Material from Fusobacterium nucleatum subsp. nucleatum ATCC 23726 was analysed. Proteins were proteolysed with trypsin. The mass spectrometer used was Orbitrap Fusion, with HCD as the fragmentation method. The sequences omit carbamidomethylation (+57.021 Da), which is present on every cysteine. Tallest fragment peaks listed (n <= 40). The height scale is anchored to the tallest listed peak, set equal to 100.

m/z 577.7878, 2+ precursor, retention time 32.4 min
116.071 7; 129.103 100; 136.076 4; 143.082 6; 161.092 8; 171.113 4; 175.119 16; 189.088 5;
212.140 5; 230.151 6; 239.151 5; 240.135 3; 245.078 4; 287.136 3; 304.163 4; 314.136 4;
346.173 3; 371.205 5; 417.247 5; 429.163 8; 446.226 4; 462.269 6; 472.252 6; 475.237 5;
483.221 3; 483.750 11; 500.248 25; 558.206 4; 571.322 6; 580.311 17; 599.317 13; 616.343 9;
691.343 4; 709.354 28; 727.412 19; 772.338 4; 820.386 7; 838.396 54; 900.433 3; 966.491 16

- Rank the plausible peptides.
  STKEEYIER, 99%

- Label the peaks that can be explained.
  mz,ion
136.076,imm Y
161.092,a2
175.119,y1
189.088,b2
212.140,int(TK-18)
230.151,int(TK)
287.136,y2-17
304.163,y2
346.173,y5-18^2+
417.247,y3
446.226,b4
475.237,y7-17^2+
483.750,y7^2+
580.311,y4
691.343,y5-18
709.354,y5
820.386,y6-18
838.396,y6
966.491,y7

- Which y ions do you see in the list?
  y1, y2, y3, y4, y5, y6 and y7.